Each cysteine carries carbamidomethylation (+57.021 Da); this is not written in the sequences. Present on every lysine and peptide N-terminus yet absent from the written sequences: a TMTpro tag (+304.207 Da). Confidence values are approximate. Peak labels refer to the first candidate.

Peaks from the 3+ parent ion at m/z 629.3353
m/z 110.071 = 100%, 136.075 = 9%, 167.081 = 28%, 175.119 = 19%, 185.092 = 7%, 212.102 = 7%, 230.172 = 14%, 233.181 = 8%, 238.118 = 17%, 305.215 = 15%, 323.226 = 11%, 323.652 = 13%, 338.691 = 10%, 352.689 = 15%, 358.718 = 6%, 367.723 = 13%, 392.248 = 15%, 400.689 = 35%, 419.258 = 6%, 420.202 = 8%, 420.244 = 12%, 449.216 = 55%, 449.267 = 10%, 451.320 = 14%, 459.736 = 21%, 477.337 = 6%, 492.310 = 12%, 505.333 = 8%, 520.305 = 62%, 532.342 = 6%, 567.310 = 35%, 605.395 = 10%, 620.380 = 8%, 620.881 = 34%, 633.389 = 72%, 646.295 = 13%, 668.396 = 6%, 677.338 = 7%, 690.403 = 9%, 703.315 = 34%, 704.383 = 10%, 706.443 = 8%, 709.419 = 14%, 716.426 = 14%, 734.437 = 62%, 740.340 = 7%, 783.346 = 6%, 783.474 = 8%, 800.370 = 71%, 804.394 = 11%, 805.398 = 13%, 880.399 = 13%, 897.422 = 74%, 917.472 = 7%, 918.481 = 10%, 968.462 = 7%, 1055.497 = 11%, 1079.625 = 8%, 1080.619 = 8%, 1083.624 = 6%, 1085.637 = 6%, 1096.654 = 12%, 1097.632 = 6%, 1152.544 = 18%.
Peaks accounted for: 175.119 y1 | 420.202 y3 | 646.295 y5 | 323.652 y5 2+ | 703.315 y6 | 800.370 y7 | 400.689 y7 2+ | 897.422 y8 | 449.216 y8 2+ | 968.462 y9 | 1055.497 y10 | 1152.544 y11 | 392.248 b1 | 449.267 b2 | 520.305 b3 | 633.389 b4 | 734.437 b5 | 783.346 y7-NH3 | 880.399 y8-NH3 | 716.426 b5-H2O | 492.310 a3 | 605.395 a4 | 706.443 a5 | 167.081 int. PS-H2O | 185.092 int. PS | 305.215 tag ion
Top candidate: SGALTPSAPPGPEMNR - 90%
Molecular formula: C74[13C]7H133N21[15N]2O26S | Mass error: +8.1 ppm | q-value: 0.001 | Protein: Protein transport protein Sec16A (SEC16A, O15027) | Residues: 125-140 | Observed mass: 1884.984 Da | Cleavage: one end was not made by the enzyme

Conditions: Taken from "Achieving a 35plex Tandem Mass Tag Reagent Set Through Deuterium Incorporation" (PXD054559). The sample comes from Homo sapiens. The sample: material: cells. The protein sample was treated with trypsin for digestion. Tandem mass spectra were obtained by HCD.